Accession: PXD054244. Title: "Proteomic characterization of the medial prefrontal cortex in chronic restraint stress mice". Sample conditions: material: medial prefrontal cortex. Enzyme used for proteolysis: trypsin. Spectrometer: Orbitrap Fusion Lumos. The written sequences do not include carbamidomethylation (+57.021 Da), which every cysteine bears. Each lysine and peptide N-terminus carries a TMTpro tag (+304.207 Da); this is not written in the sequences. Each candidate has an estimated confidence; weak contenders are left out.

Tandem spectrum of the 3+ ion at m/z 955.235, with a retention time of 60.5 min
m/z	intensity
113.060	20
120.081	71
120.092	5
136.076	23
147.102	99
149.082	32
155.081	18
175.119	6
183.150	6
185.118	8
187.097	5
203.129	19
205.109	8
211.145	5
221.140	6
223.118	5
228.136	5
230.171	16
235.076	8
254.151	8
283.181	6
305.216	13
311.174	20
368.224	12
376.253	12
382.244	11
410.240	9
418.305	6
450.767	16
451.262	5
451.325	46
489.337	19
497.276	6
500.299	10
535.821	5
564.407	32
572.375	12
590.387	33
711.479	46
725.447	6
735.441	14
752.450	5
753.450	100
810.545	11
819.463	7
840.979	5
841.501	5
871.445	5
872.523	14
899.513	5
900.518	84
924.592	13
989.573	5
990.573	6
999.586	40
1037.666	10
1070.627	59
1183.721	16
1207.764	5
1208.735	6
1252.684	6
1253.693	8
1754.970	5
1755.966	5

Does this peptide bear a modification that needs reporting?
Yes. Modification list: oxidation on M15.

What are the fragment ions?
451.325 (y1 +K); 564.407 (y2 +L); 711.479 (y3 +F); 810.545 (y4 +V); 924.592 (y5 +N); 1037.666 (y6 +L); 376.253 (b1 +A); 489.337 (b2 +L); 590.387 (b3 +T); 753.450 (b4 +Y); 900.518 (b5 +F); 999.586 (b6 +V); 1070.627 (b7 +A); 1183.721 (b8 +L); 572.375 (b3-H2O); 735.441 (b4-H2O); 872.523 (a5); 155.081 (internal-PG); 183.150 (internal-LP-CO); 211.145 (internal-LP); 228.136 (internal-LN); 235.076 (internal-SM[Oxidation]); 254.151 (internal-PGV); 311.174 (internal-PGVG); 410.240 (internal-PGVGV); 497.276 (internal-PGVGVS); 120.081 (immonium F); 136.076 (immonium Y); 305.216 (whole tag)

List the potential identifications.
ALTYFVALPGVGVSM[Oxidation]LNVFLK, probability 0.99

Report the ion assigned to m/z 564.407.
The peak at m/z 564.407 is the ion y2, which here means the last 2 residues (LK), charge 1+.

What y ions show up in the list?
y1, y2, y3, y4, y5 and y6.